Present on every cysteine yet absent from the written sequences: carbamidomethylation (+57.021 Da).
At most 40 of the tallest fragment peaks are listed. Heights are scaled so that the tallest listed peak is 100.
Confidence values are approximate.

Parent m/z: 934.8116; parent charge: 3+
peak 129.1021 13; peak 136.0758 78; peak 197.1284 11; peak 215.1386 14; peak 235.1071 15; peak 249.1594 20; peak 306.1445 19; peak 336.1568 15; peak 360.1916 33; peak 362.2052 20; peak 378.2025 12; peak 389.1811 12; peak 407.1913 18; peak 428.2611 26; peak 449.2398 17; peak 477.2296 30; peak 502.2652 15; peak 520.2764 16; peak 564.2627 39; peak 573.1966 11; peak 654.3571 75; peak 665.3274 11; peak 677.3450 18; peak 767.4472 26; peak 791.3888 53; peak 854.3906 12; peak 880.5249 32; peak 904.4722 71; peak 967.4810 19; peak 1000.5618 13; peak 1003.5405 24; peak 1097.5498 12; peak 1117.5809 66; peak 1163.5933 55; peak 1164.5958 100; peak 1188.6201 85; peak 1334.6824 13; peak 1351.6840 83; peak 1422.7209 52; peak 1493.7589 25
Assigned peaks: 428.2611 y4, 654.3571 y6 +PE, 767.4472 y7 +L, 880.5249 y8 +L, 564.2627 b5, 1097.5498 b9, 249.1594 a2, 136.0758 imm. Y
Interpretation: LYSAEEIKYPGGQEDEILLPEPGVR, probability 0.90
Modified residues: none | Calculated monoisotopic mass: 2801.4123 Da | Matched intensity: 24% | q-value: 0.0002 | Precursor neutral mass: 2801.413 Da

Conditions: Experimental condition: organism: Metallosphaera javensis; material: whole cells; treatment: none (host monoculture). Protease: trypsin. The instrument in this experiment was Orbitrap Exploris 480; ions were fragmented by HCD.